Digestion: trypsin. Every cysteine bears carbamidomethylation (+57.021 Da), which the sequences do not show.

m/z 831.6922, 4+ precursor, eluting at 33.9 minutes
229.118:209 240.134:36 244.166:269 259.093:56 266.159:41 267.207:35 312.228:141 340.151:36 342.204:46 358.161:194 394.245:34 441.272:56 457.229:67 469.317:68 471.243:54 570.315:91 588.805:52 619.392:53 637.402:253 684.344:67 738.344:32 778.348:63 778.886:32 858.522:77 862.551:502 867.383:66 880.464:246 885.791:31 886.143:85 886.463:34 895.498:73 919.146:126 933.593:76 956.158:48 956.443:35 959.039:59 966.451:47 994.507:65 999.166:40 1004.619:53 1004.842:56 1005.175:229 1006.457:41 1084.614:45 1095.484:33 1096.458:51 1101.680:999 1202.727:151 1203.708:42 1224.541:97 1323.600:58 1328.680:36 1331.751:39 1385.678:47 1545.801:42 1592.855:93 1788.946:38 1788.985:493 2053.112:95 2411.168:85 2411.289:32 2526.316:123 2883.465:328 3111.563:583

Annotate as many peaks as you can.
1101.680 y11; 3111.563 y29; 862.551 y8; 1788.985 y18; 2883.465 y27; 244.166 y2; 637.402 y6; 229.118 internal VE; 358.161 internal VEE; 1202.727 y12; 312.228 b3; 2526.316 y24; 1592.855 y16; 570.315 b5; 933.593 y9; 469.317 y4; 457.229 internal VEEV; 959.039 y19 2+; 259.093 internal EE; 441.272 b4; 1004.842 y28 3+; 471.243 internal LVEE; 619.392 internal PKPAPK; 1004.619 y10; 342.204 internal LVE; 266.159 internal HK; 1331.751 y13; 240.134 internal PAA; 340.151 internal VEE-H2O; 394.245 internal APKP; 2411.289 y23; 885.791 y25 3+

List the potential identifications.
VLVEEVEDEDLHKPVSSSETPAAPKPAPKPK
Estimated probability: 99%